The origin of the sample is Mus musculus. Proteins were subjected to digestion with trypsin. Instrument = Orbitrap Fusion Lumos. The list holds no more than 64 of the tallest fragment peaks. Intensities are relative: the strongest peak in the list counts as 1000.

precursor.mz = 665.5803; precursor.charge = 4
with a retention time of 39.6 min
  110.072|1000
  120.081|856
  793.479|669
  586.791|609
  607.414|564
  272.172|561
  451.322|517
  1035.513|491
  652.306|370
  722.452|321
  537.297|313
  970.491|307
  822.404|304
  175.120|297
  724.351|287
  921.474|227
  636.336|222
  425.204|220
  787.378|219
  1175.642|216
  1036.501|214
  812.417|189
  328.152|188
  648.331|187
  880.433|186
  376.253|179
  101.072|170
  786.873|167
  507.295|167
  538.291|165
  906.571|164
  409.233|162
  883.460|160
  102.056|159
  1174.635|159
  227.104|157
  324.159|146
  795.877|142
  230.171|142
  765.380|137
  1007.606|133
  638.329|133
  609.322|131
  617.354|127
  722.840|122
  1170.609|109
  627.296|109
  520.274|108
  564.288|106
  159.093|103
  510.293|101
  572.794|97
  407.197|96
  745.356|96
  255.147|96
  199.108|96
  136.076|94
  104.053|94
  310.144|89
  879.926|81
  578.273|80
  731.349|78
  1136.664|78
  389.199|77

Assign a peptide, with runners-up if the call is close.
[+304.2071]-AMEEGVNHMWTVSAFQQHPR
Conf.: almost certain, 99%
Also possible: n/a

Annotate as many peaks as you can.
101.072 -> Q immonium, 102.056 -> E immonium, 104.053 -> M immonium, 110.072 -> H immonium, 120.081 -> F immonium, 159.093 -> W immonium, 175.120 -> y(1), 255.147 -> y(2)-NH3, 272.172 -> y(2), 376.253 -> b(1), 409.233 -> y(3), 507.295 -> b(2), 537.297 -> y(4), 578.273 -> b(8)-NH3++, 586.791 -> b(8)++, 636.336 -> b(3), 648.331 -> y(5)-NH3, 652.306 -> b(9)++, 745.356 -> b(10)++, 765.380 -> b(4), 786.873 -> b(11)-H2O++, 787.378 -> b(11)-H2O++ isotope, 795.877 -> b(11)++, 812.417 -> y(6), 822.404 -> b(5), 879.926 -> b(13)-H2O++, 883.460 -> y(7), 921.474 -> b(6), 970.491 -> y(8), 1035.513 -> b(7), 1170.609 -> y(10)

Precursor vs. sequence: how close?
The theoretical value, m/z 665.5762, yields a relative error of +6.2 ppm.

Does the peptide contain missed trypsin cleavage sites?
There are none.

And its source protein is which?
Glucosamine-6-phosphate deaminase 2 (Gnpda2, Q9CRC9), residues 215 to 234.

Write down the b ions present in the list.
b1, b2, b3, b4, b5, b6, b7, b8, b9, b10 and b11.